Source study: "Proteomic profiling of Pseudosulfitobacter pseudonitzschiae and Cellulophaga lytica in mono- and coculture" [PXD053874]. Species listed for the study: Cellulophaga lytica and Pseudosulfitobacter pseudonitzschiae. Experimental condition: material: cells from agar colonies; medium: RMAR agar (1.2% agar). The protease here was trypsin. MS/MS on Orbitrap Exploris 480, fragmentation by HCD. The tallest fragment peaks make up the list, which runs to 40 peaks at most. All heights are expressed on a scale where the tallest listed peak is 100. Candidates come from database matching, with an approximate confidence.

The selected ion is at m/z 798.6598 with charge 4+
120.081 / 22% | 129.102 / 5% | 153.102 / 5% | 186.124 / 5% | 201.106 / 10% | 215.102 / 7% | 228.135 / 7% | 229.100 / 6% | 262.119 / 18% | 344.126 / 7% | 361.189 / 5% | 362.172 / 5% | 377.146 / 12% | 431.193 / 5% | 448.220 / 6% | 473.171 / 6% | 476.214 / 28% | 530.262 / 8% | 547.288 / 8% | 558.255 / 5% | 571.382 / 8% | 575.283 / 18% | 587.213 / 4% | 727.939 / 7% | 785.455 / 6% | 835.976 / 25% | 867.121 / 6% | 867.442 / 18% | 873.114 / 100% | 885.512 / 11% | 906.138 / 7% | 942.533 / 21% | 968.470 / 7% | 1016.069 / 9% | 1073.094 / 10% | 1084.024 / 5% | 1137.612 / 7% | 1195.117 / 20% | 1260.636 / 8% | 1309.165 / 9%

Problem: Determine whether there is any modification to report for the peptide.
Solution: No, nothing to report.

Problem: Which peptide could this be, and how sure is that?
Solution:
  VDFNVPMDENFNVTDTNRIEAAKPTIIK - 99%

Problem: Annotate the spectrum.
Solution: 571.382: y5, 727.939: y13 2+, 785.455: y14 2+, 835.976: y15 2+, 885.512: y16 2+, 942.533: y17 2+, 1016.069: y18 2+, 1073.094: y19 2+, 1137.612: y20 2+, 1195.117: y21 2+, 1260.636: y22 2+, 1309.165: y23 2+, 873.114: y23 3+, 906.138: y24 3+, 215.102: b2, 362.172: b3, 476.214: b4, 575.283: b5, 129.102: y1-H2O, 558.255: b5-NH3, 448.220: a4, 547.288: a5, 201.106: int. PM-CO, 229.100: int. PM, 262.119: int. FN, 344.126: int. PMD, 361.189: int. FNV, 377.146: int. DFN, 473.171: int. PMDE, 587.213: int. PMDEN, 120.081: Imm-F

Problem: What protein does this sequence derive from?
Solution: Phosphoglycerate kinase (pgk, F0RHC6, Cellulophaga lytica), residues 18 to 45.

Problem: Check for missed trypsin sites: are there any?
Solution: After R18; 1 in total.

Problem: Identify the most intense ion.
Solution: Peak m/z 873.114 -> y23 3+: the last 23 residues (PMDENFNVTDTNRIEAAKPTIIK), charge 3+.